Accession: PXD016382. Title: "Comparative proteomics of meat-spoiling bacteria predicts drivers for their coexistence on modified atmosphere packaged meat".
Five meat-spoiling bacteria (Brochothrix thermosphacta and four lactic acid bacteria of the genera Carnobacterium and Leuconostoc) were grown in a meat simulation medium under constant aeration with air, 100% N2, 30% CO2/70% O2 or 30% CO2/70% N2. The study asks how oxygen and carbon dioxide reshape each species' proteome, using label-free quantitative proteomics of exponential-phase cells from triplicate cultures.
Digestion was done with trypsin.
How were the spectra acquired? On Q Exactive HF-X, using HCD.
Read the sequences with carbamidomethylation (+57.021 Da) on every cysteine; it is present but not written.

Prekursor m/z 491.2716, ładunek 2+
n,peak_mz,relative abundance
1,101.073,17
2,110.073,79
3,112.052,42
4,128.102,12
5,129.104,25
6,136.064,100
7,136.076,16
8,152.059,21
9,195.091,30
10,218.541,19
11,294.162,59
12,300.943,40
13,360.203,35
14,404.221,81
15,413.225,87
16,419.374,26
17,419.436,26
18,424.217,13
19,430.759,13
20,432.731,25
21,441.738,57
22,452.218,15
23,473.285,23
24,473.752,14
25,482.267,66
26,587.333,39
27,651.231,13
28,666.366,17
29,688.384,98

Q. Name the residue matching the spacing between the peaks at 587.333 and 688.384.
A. A gap of 101.051 fits threonine (T), residue mass 101.048.

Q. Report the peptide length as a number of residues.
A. Peptide length = 10 residues.

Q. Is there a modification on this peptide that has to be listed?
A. No.

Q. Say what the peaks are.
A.
ion	m/z
y4	360.203
y5 +I	473.285
y6 +N	587.333
y7 +T	688.384
y8^2 +H	413.225
y9^2 +G	441.738
b3 +VGH	294.162
y8-H2O^2	404.221
y9-H2O^2	432.731
a2	129.104
precursor-H2O^2	482.267
int(GH)	195.091
immonium H	110.073

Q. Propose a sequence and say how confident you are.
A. VGHTNIGAGR, probability 0.99

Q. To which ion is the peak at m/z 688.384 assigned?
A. m/z 688.384 is labelled y7, which refers to the last 7 residues (TNIGAGR), charge 1+.

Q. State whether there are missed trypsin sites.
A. No site was missed.

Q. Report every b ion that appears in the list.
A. b3.

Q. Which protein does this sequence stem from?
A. 2,3-bisphosphoglycerate-independent phosphoglycerate mutase (gpmI, A0A2R7ZYQ7, Carnobacterium divergens), residues 64 to 73 (not unique: other genes encoding it, 3).